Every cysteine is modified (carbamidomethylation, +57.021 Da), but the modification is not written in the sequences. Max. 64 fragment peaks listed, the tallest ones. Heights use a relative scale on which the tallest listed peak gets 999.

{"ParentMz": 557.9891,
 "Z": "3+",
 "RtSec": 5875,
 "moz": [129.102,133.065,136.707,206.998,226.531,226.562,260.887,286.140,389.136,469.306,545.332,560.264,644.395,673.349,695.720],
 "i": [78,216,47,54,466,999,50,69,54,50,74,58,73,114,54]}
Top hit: KSTNEILELVVDALK (90%)
Mods: none
Theoretical neutral mass: 1670.9455 Da
Precursor error: +0.0 ppm
Intensity explained: 16%
Cleavages seen: 4 of 14
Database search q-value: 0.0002
From protein: PRP1 splicing factor N-terminal domain-containing protein (FOMPIDRAFT_1155763, S8EQ28)
Protein positions: 908-922
Residues the ladder does not order: K1-E5, L7-L9, V11-K15
Identified fragments: {"y1-H2O": 129.102, "y5": 545.332, "b5": 560.264, "y6": 644.395, "b6": 673.349}

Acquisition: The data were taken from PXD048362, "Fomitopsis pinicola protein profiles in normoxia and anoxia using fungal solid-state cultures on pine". The analysed material came from Fomitopsis pinicola. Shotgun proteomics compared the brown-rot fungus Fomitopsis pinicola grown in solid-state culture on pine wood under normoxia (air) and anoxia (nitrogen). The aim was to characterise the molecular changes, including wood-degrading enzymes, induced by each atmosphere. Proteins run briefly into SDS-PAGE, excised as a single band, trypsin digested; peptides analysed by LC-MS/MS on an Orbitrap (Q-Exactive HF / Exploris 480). Proteolysis: trypsin. The spectra were recorded on Orbitrap Exploris 480.